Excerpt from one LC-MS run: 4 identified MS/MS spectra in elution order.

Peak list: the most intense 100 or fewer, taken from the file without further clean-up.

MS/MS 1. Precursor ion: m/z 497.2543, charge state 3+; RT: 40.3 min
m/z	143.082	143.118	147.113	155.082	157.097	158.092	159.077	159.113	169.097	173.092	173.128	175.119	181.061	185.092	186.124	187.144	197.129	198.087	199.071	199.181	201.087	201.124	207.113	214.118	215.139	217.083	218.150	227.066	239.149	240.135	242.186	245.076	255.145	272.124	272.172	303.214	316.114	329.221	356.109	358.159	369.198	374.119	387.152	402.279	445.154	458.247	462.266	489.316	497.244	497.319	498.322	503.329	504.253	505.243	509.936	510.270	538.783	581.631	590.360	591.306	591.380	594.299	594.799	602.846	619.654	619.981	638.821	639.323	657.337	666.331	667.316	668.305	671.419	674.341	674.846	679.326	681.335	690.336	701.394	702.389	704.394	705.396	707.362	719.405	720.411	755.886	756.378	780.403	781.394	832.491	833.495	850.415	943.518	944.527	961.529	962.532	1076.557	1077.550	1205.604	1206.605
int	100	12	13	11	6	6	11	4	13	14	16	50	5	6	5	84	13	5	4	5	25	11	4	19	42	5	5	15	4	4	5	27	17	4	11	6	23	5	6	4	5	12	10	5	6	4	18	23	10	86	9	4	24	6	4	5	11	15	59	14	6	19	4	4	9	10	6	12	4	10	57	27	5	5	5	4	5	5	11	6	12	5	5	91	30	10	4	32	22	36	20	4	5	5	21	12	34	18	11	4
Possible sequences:
#1 AAAAEDEIETSVRK (99%)
Mods: none
Molecular formula: C61H104N18O25
Source protein: Polymeric immunoglobulin receptor (PIGR, A0A9L0T780)
Ions assigned: 143.082 is b2 | 719.405 is y6 | 590.360 is y5 | 832.491 is y7 | 1076.557 is y9 | 720.411 is y6+i | 489.316 is y4 | 316.114 is int AED | 961.529 is y8 | 833.495 is y7+i | 214.118 is b3 | 594.299 is y10-H2O(2+) | 147.113 is y1 | 962.532 is y8+i | 374.119 is int EDE | 701.394 is y6-H2O | 538.783 is y9(2+) | 1205.604 is y10 | 387.152 is int AAED | 356.109 is int EDE-H2O | 638.821 is y11(2+) | 445.154 is int AEDE | 303.214 is y2 | 186.124 is a3 | 402.279 is y3 | 674.341 is y12(2+) | 944.527 is y8-H2O+i | 674.846 is y12(2+)+i | 943.518 is y8-H2O | 1206.605 is y10+i | 594.799 is y10-H2O(2+)+i | 358.159 is int DEI | 272.124 is int AAE

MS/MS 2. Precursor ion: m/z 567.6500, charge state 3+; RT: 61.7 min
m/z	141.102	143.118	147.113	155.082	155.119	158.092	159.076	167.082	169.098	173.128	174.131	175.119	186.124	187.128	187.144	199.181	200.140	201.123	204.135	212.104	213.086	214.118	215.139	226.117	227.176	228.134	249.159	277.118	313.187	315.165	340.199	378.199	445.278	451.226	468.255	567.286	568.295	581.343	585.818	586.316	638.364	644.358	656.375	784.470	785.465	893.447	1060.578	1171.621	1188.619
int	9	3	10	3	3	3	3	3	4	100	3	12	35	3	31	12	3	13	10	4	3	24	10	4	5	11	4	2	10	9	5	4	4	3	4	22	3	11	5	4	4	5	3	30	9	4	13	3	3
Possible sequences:
#1 TVNVVQFEPNKGAIGK (99%)
Mods: none
Molecular formula: C76H125N21O23
Ions assigned: 173.128 is a2 | 186.124 is y2-H2O | 784.470 is y8 | 214.118 is int VN | 201.123 is b2 | 1060.578 is y10 | 228.134 is int VQ | 581.343 is int PNKGAI | 147.113 is y1 | 313.187 is int VNV | 204.135 is y2 | 315.165 is b3 | 340.199 is int PNK | 585.818 is y11-H2O(2+) | 644.358 is y12(2+) | 586.316 is y11-H2O(2+)+i | 468.255 is int PNKGA | 445.278 is y5 | 212.104 is int PN | 187.128 is y2-H2O+i | 1171.621 is y11-NH3 | 174.131 is a2+i | 200.140 is int VQ-CO | 277.118 is int FE

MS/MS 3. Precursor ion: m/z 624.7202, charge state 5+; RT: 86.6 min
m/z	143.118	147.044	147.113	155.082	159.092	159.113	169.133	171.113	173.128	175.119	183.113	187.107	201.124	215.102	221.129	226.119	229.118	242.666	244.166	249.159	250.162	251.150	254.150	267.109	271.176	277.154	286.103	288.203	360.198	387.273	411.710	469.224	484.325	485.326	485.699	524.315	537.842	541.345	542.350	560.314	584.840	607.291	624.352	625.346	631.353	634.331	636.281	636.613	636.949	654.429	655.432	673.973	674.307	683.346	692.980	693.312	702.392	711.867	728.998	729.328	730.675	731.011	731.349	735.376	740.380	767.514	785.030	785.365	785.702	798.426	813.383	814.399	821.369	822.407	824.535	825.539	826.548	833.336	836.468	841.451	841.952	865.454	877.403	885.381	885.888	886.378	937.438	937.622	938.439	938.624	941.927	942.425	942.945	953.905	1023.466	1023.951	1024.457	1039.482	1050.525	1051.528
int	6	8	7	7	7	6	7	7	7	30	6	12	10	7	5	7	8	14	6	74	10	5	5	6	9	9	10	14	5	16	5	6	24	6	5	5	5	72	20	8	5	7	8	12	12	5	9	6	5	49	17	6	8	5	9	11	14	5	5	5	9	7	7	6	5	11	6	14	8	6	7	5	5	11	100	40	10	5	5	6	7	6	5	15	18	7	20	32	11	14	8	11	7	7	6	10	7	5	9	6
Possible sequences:
#1 YLDSTFSKRDPQGEYEEHLGILGPVIR (99%)
Mods: none
Molecular formula: C140H215N37O44
Source protein: Coagulation factor V (F5, F7DZ01)
Ions assigned: 824.535 is y8 | 249.159 is a2 | 541.345 is y5 | 654.429 is y6 | 825.539 is y8+i | 937.622 is y9 | 175.119 is y1 | 484.325 is y4 | 542.350 is y5+i | 655.432 is y6+i | 387.273 is y3 | 938.624 is y9+i | 288.203 is y2 | 242.666 is y4(2+) | 785.365 is b20(3+)+i | 767.514 is y7 | 201.124 is int LD-CO | 826.548 is y8+2i | 250.162 is a2+i | 271.176 is y5(2+) | 277.154 is b2 | 229.118 is int LD | 785.702 is b20(3+)+2i | 226.119 is int PQ | 841.952 is y15(2+)+i | 155.082 is int GP | 171.113 is int LG | 607.291 is b10(2+) | 841.451 is y15(2+) | 1023.466 is b17(2+) | 785.030 is b20(3+) | 798.426 is y21(3+) | 485.326 is y4+i | 267.109 is int EH | 143.118 is int LG-CO | 524.315 is y5-NH3 | 537.842 is y10(2+) | 254.150 is int GPV | 251.150 is int HL

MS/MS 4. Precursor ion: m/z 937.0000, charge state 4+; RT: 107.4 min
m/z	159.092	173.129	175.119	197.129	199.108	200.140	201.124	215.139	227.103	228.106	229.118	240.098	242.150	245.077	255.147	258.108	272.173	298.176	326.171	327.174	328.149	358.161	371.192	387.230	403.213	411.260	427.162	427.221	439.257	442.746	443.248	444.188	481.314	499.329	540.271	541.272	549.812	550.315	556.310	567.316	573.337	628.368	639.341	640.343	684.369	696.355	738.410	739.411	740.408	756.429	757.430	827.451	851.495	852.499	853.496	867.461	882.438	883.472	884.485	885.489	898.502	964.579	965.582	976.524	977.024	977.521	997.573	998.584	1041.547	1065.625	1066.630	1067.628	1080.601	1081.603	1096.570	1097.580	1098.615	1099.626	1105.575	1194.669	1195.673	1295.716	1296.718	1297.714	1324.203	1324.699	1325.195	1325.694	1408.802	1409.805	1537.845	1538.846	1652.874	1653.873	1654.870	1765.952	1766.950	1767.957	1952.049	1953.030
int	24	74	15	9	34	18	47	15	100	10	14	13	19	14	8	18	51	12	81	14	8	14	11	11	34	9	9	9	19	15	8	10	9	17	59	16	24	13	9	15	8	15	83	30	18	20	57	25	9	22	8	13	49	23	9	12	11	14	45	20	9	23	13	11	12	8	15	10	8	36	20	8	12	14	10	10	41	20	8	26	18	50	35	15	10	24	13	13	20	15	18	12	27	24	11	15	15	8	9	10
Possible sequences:
#1 SLAKVEQQLTPEVLQEWLDELTETLLVVHMPR (99%)
Mods: none
Molecular formula: C168H274N42O52S
Source protein: Antithrombin-III (SERPINC1, A0A9L0S3J2)
Ions assigned: 227.103 is int PE | 639.341 is y5 | 326.171 is int PEV | 173.129 is a2 | 540.271 is y4 | 738.410 is y6 | 272.173 is y2 | 1295.716 is y11 | 851.495 is y7 | 201.124 is b2 | 884.485 is b8 | 1098.615 is b10 | 1065.625 is y9 | 1296.718 is y11+i | 403.213 is y3 | 199.108 is int TP | 640.343 is y5+i | 1652.874 is y14 | 1194.669 is y10 | 739.411 is y6+i | 1324.699 is y22(2+)+i | 159.092 is W immonium | 549.812 is b10(2+) | 1653.873 is y14+i | 852.499 is y7+i | 964.579 is y8 | 756.429 is b7 | 1408.802 is y12 | 1099.626 is b10+i | 1066.630 is y9+i | 696.355 is int PEVLQE | 885.489 is b8+i | 439.257 is int PEVL | 242.150 is int QL | 200.140 is int AK | 1195.673 is y10+i | 1537.845 is y13 | 258.108 is int EQ | 499.329 is b5 | 541.272 is y4+i | 1766.950 is y15+i | 567.316 is int PEVLQ | 1765.952 is y15 | 628.368 is b6 | 442.746 is b8(2+) | 997.573 is b9 | 1409.805 is y12+i | 1297.714 is y11+2i | 215.139 is int LT | 175.119 is y1 | 245.077 is int DE | 229.118 is int VE | 1081.603 is b10-H2O+i | 327.174 is int PEV+i | 358.161 is int LDE | 1325.694 is y22(2+)+3i | 550.315 is b10(2+)+i | 965.582 is y8+i | 1325.195 is y22(2+)+2i | 240.098 is int EQ-H2O | 1080.601 is b10-H2O | 1538.846 is y13+i | 977.024 is y16(2+)+i | 867.461 is b8-NH3 | 976.524 is y16(2+) | 1654.870 is y14+2i | 371.192 is int LQE | 1096.570 is y18-NH3(2+) | 1324.203 is y22(2+) | 444.188 is int QEW | 998.584 is b9+i | 228.106 is int PE+i | 427.221 is int TPEV | 1952.049 is y16 | 481.314 is b5-H2O | 853.496 is y7+2i | 740.408 is y6+2i | 197.129 is int LT-H2O | 1067.628 is y9+2i | 255.147 is y2-NH3 | 977.521 is y16(2+)+2i | 1767.957 is y15+2i | 757.430 is b7+i | 328.149 is int TPE | 443.248 is b8(2+)+i

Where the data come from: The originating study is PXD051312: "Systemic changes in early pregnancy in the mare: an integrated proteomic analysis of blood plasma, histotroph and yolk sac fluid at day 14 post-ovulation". The sample derives from Equus caballus. The study examines systemic proteome changes in early equine pregnancy by comparing blood plasma from pregnant and non-pregnant Thoroughbred mares at day 14 after ovulation. Plasma results were aligned with proteomes of uterine fluid (histotroph) and conceptus yolk sac fluid from 14-day pregnant mares. Protein cleavage by trypsin. The experiment used HCD for fragmentation.